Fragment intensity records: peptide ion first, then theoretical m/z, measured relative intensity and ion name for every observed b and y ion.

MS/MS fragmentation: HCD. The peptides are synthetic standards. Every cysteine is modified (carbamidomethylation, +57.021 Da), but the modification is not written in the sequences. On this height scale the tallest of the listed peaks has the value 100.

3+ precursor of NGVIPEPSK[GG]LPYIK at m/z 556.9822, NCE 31
	mz 643.361 intensity 100 <y10 2+>
	mz 530.313 intensity 61 <y8 2+>
	mz 271.140 intensity 41 <b3>
	mz 699.903 intensity 36 <y11 2+>
	mz 1059.620 intensity 34 <y8>
	mz 520.313 intensity 27 <y4>
	mz 172.072 intensity 23 <b2>
	mz 147.113 intensity 13 <y1>
	mz 633.397 intensity 9 <y5>
	mz 260.197 intensity 7 <y2>
	mz 384.224 intensity 7 <b4>
	mz 1285.715 intensity 7 <y10>
	mz 777.948 intensity 5 <y13 2+>
	mz 962.567 intensity 5 <y7>
	mz 875.535 intensity 4 <y6>
	mz 1188.662 intensity 3 <y9>
	mz 136.074 intensity 2 <immonium Y>
	mz 423.260 intensity 2 <y3>
	mz 438.271 intensity 2 <y6 2+>
	mz 481.277 intensity 2 <b5>
	mz 481.787 intensity 2 <y7 2+>
	mz 594.835 intensity 2 <y9 2+>
	mz 610.320 intensity 1 <b6>

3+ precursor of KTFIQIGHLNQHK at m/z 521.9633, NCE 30
	mz 718.394 intensity 100 <y12 2+>
	mz 667.870 intensity 63 <y11 2+>
	mz 594.336 intensity 34 <y10 2+>
	mz 833.438 intensity 32 <y7>
	mz 709.389 intensity 28 <b12 2+>
	mz 147.113 intensity 23 <y1>
	mz 639.357 intensity 20 <y5>
	mz 946.522 intensity 16 <y8>
	mz 526.273 intensity 15 <y4>
	mz 776.416 intensity 15 <y6>
	mz 537.794 intensity 10 <y9 2+>
	mz 417.222 intensity 9 <y7 2+>
	mz 463.266 intensity 9 <b8 2+>
	mz 388.712 intensity 8 <y6 2+>
	mz 230.150 intensity 7 <b2>
	mz 473.764 intensity 7 <y8 2+>
	mz 788.466 intensity 7 <b7>
	mz 1074.580 intensity 6 <y9>
	mz 284.172 intensity 5 <y2>
	mz 576.830 intensity 5 <b10 2+>
	mz 618.361 intensity 5 <b5>
	mz 640.859 intensity 5 <b11 2+>

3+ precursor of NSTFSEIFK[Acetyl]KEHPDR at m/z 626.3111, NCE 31
	mz 714.367 intensity 100 <y11 2+>
	mz 787.902 intensity 90 <y12 2+>
	mz 838.426 intensity 58 <y13 2+>
	mz 387.199 intensity 36 <y3>
	mz 524.258 intensity 35 <y4>
	mz 549.788 intensity 33 <y8 2+>
	mz 606.330 intensity 31 <y9 2+>
	mz 781.395 intensity 28 <y6>
	mz 175.119 intensity 25 <y1>
	mz 202.082 intensity 25 <b2>
	mz 670.852 intensity 25 <y10 2+>
	mz 1098.569 intensity 24 <y8>
	mz 653.300 intensity 22 <y5>
	mz 951.501 intensity 18 <y7>
	mz 881.942 intensity 17 <y14 2+>
	mz 476.254 intensity 11 <y7 2+>
	mz 1211.653 intensity 5 <y9>
	mz 303.130 intensity 3 <b3>
	mz 1427.728 intensity 3 <y11>

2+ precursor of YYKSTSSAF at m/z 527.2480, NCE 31
	mz 166.086 intensity 100 <y1>
	mz 727.362 intensity 24 <y7>
	mz 237.123 intensity 19 <y2>
	mz 817.373 intensity 9 <b7>
	mz 888.410 intensity 9 <b8>
	mz 890.425 intensity 8 <y8>
	mz 327.134 intensity 7 <b2>
	mz 455.229 intensity 7 <b3>
	mz 542.261 intensity 5 <b4>
	mz 643.309 intensity 3 <b5>
	mz 730.341 intensity 3 <b6>
	mz 324.155 intensity 1 <y3>
	mz 411.187 intensity 1 <y4>

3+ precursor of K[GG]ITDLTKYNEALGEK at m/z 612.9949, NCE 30
	mz 741.378 intensity 100 <y13 2+>
	mz 923.447 intensity 33 <y8>
	mz 797.920 intensity 23 <y14 2+>
	mz 633.340 intensity 17 <y11 2+>
	mz 760.384 intensity 17 <y7>
	mz 333.177 intensity 12 <y3>
	mz 356.229 intensity 11 <b2>
	mz 517.298 intensity 11 <y5>
	mz 690.854 intensity 11 <y12 2+>
	mz 147.113 intensity 10 <y1>
	mz 526.275 intensity 9 <y9 2+>
	mz 576.798 intensity 8 <y10 2+>
	mz 1051.542 intensity 8 <y9>
	mz 646.341 intensity 7 <y6>
	mz 685.388 intensity 7 <b5>
	mz 786.436 intensity 7 <b6>
	mz 572.304 intensity 6 <b4>
	mz 446.261 intensity 5 <y4>
	mz 1152.589 intensity 5 <y10>
	mz 457.277 intensity 4 <b3>
	mz 276.155 intensity 3 <y2>
	mz 462.227 intensity 2 <y8 2+>
	mz 539.301 intensity 2 <b8 2+>
	mz 660.843 intensity 2 <b10 2+>
	mz 696.362 intensity 2 <b11 2+>
	mz 914.531 intensity 2 <b7>
	mz 596.322 intensity 1 <b9 2+>

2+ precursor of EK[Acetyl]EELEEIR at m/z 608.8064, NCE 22
	mz 917.457 intensity 100 <y7>
	mz 546.288 intensity 71 <y4>
	mz 788.415 intensity 58 <y6>
	mz 659.372 intensity 55 <y5>
	mz 417.246 intensity 44 <y3>
	mz 175.119 intensity 28 <y1>
	mz 288.203 intensity 24 <y2>
	mz 300.155 intensity 24 <b2>
	mz 544.285 intensity 11 <y8 2+>
	mz 429.198 intensity 7 <b3>
	mz 459.232 intensity 3 <y7 2+>
	mz 558.241 intensity 3 <b4>
	mz 671.325 intensity 3 <b5>
	mz 800.367 intensity 3 <b6>
	mz 929.410 intensity 3 <b7>
	mz 1042.494 intensity 1 <b8>

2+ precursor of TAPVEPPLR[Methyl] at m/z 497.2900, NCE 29
	mz 411.248 intensity 100 <y7 2+>
	mz 496.324 intensity 79 <y4>
	mz 625.367 intensity 65 <y5>
	mz 821.488 intensity 22 <y7>
	mz 724.435 intensity 21 <y6>
	mz 173.092 intensity 9 <b2>
	mz 189.135 intensity 4 <y1>
	mz 399.271 intensity 4 <y3>
	mz 248.666 intensity 3 <y4 2+>
	mz 270.145 intensity 2 <b3>
	mz 446.766 intensity 2 <y8 2+>
	mz 362.721 intensity 1 <y6 2+>
	mz 369.213 intensity 1 <b4>

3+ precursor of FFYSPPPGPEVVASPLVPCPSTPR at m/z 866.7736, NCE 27
	mz 814.388 intensity 100 <y7>
	mz 1027.541 intensity 73 <y20 2+>
	mz 295.144 intensity 49 <b2>
	mz 545.239 intensity 28 <b4>
	mz 1123.593 intensity 28 <y10>
	mz 407.697 intensity 26 <y7 2+>
	mz 979.014 intensity 24 <y19 2+>
	mz 458.207 intensity 21 <b3>
	mz 557.304 intensity 14 <y5>
	mz 1218.583 intensity 14 <b11>
	mz 175.119 intensity 10 <y1>
	mz 913.456 intensity 10 <y8>
	mz 1317.651 intensity 9 <b12>
	mz 1388.688 intensity 9 <b13>
	mz 1119.515 intensity 8 <b10>
	mz 457.232 intensity 7 <y8 2+>
	mz 1210.625 intensity 7 <y11>
	mz 1071.057 intensity 6 <y21 2+>
	mz 1475.721 intensity 6 <b14>

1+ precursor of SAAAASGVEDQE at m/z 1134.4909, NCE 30
	mz 301.151 intensity 100 <b4>
	mz 516.241 intensity 95 <b7>
	mz 372.188 intensity 79 <b5>
	mz 615.310 intensity 79 <b8>
	mz 230.114 intensity 70 <b3>
	mz 276.119 intensity 49 <y2>
	mz 763.310 intensity 48 <y7>
	mz 459.220 intensity 42 <b6>
	mz 520.189 intensity 40 <y4>
	mz 391.146 intensity 39 <y3>
	mz 676.278 intensity 30 <y6>
	mz 834.348 intensity 30 <y8>
	mz 744.352 intensity 27 <b9>
	mz 859.379 intensity 23 <b10>
	mz 905.385 intensity 20 <y9>

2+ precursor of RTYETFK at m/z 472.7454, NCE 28
	mz 651.310 intensity 100 <b5>
	mz 798.378 intensity 85 <b6>
	mz 147.113 intensity 84 <y1>
	mz 550.262 intensity 57 <b4>
	mz 294.181 intensity 37 <y2>
	mz 395.229 intensity 23 <y3>
	mz 421.219 intensity 9 <b3>
	mz 788.383 intensity 6 <y6>
	mz 275.635 intensity 4 <b4 2+>
	mz 326.158 intensity 4 <b5 2+>
	mz 687.335 intensity 4 <y5>

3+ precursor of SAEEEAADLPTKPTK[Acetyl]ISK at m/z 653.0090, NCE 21
	mz 899.975 intensity 100 <y16 2+>
	mz 835.454 intensity 86 <y15 2+>
	mz 770.933 intensity 69 <y14 2+>
	mz 706.411 intensity 64 <y13 2+>
	mz 670.893 intensity 38 <y12 2+>
	mz 159.076 intensity 34 <b2>
	mz 635.374 intensity 22 <y11 2+>
	mz 577.861 intensity 19 <y10 2+>
	mz 288.119 intensity 18 <b3>
	mz 521.319 intensity 15 <y9 2+>
	mz 417.162 intensity 10 <b4>
	mz 546.204 intensity 9 <b5>
	mz 617.241 intensity 4 <b6>
	mz 715.435 intensity 4 <y6>
	mz 935.494 intensity 4 <y17 2+>
	mz 688.278 intensity 2 <b7>
	mz 916.389 intensity 2 <b9>
	mz 803.305 intensity 1 <b8>

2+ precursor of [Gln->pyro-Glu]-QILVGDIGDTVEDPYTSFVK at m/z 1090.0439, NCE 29
	mz 841.445 intensity 100 <y7>
	mz 437.276 intensity 91 <b4>
	mz 1457.679 intensity 83 <y13>
	mz 338.207 intensity 72 <b3>
	mz 609.324 intensity 67 <b6>
	mz 1085.515 intensity 58 <y9>
	mz 956.472 intensity 39 <y8>
	mz 1184.583 intensity 32 <y10>
	mz 1285.631 intensity 27 <y11>
	mz 1742.812 intensity 21 <y16>
	mz 147.113 intensity 19 <y1>
	mz 480.282 intensity 19 <y4>
	mz 581.329 intensity 18 <y5>
	mz 722.408 intensity 18 <b7>
	mz 494.297 intensity 17 <b5>
	mz 1400.658 intensity 16 <y12>
	mz 1570.764 intensity 16 <y14>
	mz 246.181 intensity 12 <y2>
	mz 393.250 intensity 10 <y3>
	mz 995.504 intensity 9 <b10>
	mz 779.430 intensity 8 <b8>
	mz 921.444 intensity 5 <y17 2+>
	mz 785.885 intensity 4 <y14 2+>
	mz 744.393 intensity 3 <y6>

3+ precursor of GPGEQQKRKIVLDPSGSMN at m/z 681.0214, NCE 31
	mz 133.061 intensity 100 <y1>
	mz 889.481 intensity 94 <b17 2+>
	mz 725.412 intensity 68 <b13 2+>
	mz 955.002 intensity 45 <b18 2+>
	mz 845.965 intensity 30 <b16 2+>
	mz 264.101 intensity 29 <y2>
	mz 817.455 intensity 17 <b15 2+>
	mz 667.899 intensity 13 <b12 2+>
	mz 592.240 intensity 8 <y6>
	mz 611.357 intensity 6 <b11 2+>
	mz 341.146 intensity 4 <b4>
	mz 1449.817 intensity 4 <b13>
	mz 155.081 intensity 3 <b2>
	mz 408.155 intensity 3 <y4>
	mz 561.823 intensity 3 <b10 2+>
	mz 212.103 intensity 2 <b3>
	mz 351.133 intensity 2 <y3>
	mz 505.281 intensity 2 <b9 2+>
	mz 773.939 intensity 2 <b14 2+>
	mz 943.991 intensity 2 <y17 2+>
	mz 469.204 intensity 1 <b5>
	mz 1122.638 intensity 1 <b10>
	mz 1334.790 intensity 1 <b12>